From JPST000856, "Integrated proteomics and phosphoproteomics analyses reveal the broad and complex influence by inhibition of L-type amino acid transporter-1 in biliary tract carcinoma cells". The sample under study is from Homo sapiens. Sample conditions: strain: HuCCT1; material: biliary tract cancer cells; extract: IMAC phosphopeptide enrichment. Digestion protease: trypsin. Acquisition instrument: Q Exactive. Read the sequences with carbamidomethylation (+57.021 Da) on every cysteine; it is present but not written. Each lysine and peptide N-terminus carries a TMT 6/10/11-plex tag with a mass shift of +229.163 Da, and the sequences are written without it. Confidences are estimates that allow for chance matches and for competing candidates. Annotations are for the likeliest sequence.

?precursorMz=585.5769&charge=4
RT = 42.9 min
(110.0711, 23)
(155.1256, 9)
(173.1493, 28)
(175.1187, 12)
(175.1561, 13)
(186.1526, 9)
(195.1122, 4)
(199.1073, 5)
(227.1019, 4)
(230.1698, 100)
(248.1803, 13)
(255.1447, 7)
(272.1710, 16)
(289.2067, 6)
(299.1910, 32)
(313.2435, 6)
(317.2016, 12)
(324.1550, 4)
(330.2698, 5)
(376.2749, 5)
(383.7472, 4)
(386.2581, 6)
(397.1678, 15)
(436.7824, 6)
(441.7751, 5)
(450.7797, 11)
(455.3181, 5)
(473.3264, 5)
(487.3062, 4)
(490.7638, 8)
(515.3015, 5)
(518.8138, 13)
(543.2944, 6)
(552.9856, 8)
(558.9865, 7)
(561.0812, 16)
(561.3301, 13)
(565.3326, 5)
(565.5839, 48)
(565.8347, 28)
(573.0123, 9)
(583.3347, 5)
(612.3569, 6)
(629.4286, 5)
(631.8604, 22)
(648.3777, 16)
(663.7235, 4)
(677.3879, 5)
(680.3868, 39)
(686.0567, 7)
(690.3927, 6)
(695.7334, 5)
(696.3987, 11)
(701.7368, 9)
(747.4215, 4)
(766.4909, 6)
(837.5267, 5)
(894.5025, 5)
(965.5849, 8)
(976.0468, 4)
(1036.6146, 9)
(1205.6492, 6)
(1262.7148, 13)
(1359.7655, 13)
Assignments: y1+ +R 175.1187, y2+ +P 272.1710, y3+ +K 629.4286, y4+ +H 766.4909, y4++ 383.7472, y5+ +A 837.5267, y7+ +GA 965.5849, y8+ +A 1036.6146, y8++ 518.8138, y9++ +E 583.3347, y10+ +P 1262.7148, y10++ 631.8604, y11+ +P 1359.7655, y11++ 680.3868, y12+++ +K 573.0123, y14+++ +PE 648.3777, b1+ +S(ph) 397.1678, b4++ +PEK 490.7638, y2-NH3+ 255.1447, b4-H3PO4++ 441.7751, prec-H3PO4++++ 561.0812, int. PPE 324.1550, immonium H 110.0711, tag ion 230.1698, prec-H3PO4++++ isotope 561.3301
Possible peptides: {"S(ph)PEKPPEAGAAHKPR": 0.99}
Modified residues: phosphorylation on S1
Elemental formula: C92[13C]12H171N25[15N]3O30P
Theoretical neutral mass: 2338.2767 Da
Error: +0.8 ppm
Matched intensity: 51%
Bonds covered: 12 of 14
Protein: Leucine-rich repeat and WD repeat-containing protein 1 (LRWD1, Q9UFC0)
Protein positions: 212-226
Species: Homo sapiens
Peptide ends: one end was not made by the enzyme
Stretches of unproven order: P2-E3, G9-A10